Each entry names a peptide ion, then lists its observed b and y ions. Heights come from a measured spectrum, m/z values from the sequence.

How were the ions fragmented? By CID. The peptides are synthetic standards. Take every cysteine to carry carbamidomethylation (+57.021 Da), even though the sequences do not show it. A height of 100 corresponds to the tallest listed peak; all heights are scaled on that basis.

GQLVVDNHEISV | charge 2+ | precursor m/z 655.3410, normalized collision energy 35
186.087[2] [b2]
205.118[20] [y2]
299.171[19] [b3]
318.202[1] [y3]
398.240[16] [b4]
447.245[1] [y4]
496.743[3] [b9(2+)]
497.308[14] [b5]
553.285[27] [b10(2+)]
562.801[8] [y10(2+)]
584.304[3] [y5]
596.801[34] [b11(2+)]
612.335[5] [b6]
698.347[8] [y6]
813.374[33] [y7]
863.437[2] [b8]
912.442[50] [y8]
992.480[7] [b9]
1011.511[25] [y9]
1105.564[100] [b10]
1124.595[11] [y10]
1192.596[2] [b11]

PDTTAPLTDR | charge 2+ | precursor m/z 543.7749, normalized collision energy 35
175.119[7] [y1]
213.087[16] [b2]
290.146[2] [y2]
301.169[2] [y5(2+)]
314.135[17] [b3]
336.687[2] [y6(2+)]
387.211[2] [y7(2+)]
391.194[6] [y3]
415.182[11] [b4]
437.735[5] [y8(2+)]
486.219[47] [b5]
495.249[2] [y9(2+)]
504.278[8] [y4]
583.272[3] [b6]
601.330[100] [y5]
672.367[31] [y6]
696.356[3] [b7]
773.415[23] [y7]
797.404[2] [b8]
874.463[32] [y8]
912.431[7] [b9]
989.490[8] [y9]

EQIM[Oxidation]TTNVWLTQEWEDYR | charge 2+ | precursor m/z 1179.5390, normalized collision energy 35
338.182[4] [y2]
453.209[5] [y3]
518.228[2] [b4]
582.252[6] [y4]
720.323[2] [b6]
768.331[24] [y5]
834.366[3] [b7]
870.405[1] [y13(2+)]
897.374[27] [y6]
933.435[20] [b8]
994.446[4] [y15(2+)]
1025.432[23] [y7]
1050.988[8] [y16(2+)]
1115.018[11] [y17(2+)]
1119.514[11] [b9]
1126.480[70] [y8]
1232.598[13] [b10]
1239.564[49] [y9]
1333.646[7] [b11]
1425.643[100] [y10]
1461.704[5] [b12]
1524.712[16] [y11]
1590.747[7] [b13]
1638.755[18] [y12]
1739.802[8] [y13]
1776.826[4] [b14]
1840.850[7] [y14]
1905.869[3] [b15]
1987.885[4] [y15]

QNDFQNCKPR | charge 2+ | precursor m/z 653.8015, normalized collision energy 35
243.109[11] [b2]
272.172[92] [y2]
358.136[15] [b3]
400.267[31] [y3]
401.703[12] [y6(2+)]
475.237[100] [y7(2+)]
505.204[16] [b4]
532.751[38] [y8(2+)]
560.297[47] [y4]
566.746[2] [b9(2+)]
589.772[27] [y9(2+)]
633.263[11] [b5]
674.340[44] [y5]
747.306[3] [b6]
802.399[40] [y6]
907.336[10] [b7]
949.467[64] [y7]
1035.431[17] [b8]
1064.494[27] [y8]
1132.484[4] [b9]
1178.537[2] [y9]